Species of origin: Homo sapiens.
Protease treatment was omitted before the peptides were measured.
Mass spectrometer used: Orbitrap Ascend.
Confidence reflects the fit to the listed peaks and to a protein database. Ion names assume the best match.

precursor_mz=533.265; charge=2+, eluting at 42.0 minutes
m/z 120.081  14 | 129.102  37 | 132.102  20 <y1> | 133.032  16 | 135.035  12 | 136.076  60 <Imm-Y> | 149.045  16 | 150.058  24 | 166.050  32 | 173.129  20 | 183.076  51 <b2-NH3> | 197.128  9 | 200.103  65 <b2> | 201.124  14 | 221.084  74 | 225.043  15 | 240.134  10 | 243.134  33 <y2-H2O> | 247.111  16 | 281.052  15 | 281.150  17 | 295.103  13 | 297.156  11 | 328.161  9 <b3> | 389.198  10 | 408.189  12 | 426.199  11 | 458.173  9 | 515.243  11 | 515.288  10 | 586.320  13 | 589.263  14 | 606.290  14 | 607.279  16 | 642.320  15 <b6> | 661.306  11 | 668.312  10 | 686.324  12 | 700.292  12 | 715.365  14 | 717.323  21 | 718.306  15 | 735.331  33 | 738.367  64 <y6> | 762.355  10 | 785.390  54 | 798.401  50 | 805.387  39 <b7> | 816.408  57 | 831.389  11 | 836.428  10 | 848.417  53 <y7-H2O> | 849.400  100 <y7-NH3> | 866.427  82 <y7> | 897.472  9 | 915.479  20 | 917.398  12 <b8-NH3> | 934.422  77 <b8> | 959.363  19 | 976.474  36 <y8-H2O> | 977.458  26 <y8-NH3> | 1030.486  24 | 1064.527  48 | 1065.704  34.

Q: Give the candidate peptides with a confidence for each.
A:
#1 AQQGKEYEL (prob. 99%)

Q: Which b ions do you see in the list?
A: b2, b3, b6, b7 and b8.

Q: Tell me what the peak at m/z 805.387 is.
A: Identity of m/z 805.387: b7 - the first 7 residues (AQQGKEY), charge 1+.